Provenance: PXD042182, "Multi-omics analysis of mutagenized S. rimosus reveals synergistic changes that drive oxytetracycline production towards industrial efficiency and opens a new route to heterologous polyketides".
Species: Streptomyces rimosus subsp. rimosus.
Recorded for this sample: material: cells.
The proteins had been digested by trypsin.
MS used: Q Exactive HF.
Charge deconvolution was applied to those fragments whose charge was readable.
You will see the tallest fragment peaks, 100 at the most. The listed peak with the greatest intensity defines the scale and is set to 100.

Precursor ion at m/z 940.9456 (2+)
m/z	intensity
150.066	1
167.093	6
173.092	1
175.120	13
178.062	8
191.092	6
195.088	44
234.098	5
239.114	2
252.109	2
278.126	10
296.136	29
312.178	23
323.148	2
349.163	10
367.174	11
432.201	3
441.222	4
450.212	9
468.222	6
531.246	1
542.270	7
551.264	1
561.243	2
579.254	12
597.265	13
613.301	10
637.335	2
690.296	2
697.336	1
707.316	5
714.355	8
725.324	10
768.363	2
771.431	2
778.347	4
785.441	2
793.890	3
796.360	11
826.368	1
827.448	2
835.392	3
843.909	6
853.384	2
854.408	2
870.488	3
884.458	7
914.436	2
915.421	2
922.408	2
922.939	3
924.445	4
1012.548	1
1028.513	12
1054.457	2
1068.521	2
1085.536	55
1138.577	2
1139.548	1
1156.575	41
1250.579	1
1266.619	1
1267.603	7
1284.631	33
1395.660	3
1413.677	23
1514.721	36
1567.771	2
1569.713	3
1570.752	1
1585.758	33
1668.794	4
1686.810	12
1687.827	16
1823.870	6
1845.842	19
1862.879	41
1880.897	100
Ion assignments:
- y1+, 175.120
- y2+, 312.178
- y3+, 441.222
- y4+, 542.270
- y5+, 613.301
- y6+, 714.355
- y7+, 827.448
- y8+, 884.458
- y10+, 1028.513
- y11+, 1085.536
- y12+, 1156.575
- y13+, 1284.631
- y14+, 1413.677
- y15+, 1514.721
- y16+, 1585.758
- y17+, 1686.810
- y17++, 843.909
- y18+, 1823.870
- b2+, 195.088
- b3+, 296.136
- b4+, 367.174
- b5+, 468.222
- b6+, 597.265
- b7+, 725.324
- b8+, 796.360
- b9+, 853.384
- b12+, 1054.457
- b17+, 1569.713
- y6-NH3+, 697.336
- y12-NH3+, 1139.548
- y13-H2O+, 1266.619
- y13-NH3+, 1267.603
- y14-H2O+, 1395.660
- y17-H2O+, 1668.794
- y17-NH3++, 835.392
- b3-H2O+, 278.126
- b4-H2O+, 349.163
- b5-H2O+, 450.212
- b6-H2O+, 579.254
- b7-H2O+, 707.316
- b8-H2O+, 778.347
- b10-H2O+, 922.408
- b14-H2O+, 1250.579
- a2+, 167.093
- a8+, 768.363
- parent+, 1880.897
- internal TA, 173.092
- internal HT, 239.114
- y17+ M+1, 1687.827
Candidate: GHTATEQAGSGGLTATEHR [0.99]
Chemical formula: C75H121N27O30; Monoisotopic mass: 1879.8773 Da; Share of listed intensity explained: 84%; Bonds covered: 17 of 18; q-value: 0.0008; Protein's organism: Streptomyces rimosus; Neutral mass: 1879.877 Da; Peptide ends: one end was not made by the enzyme; Residues the ladder does not order: S10-G11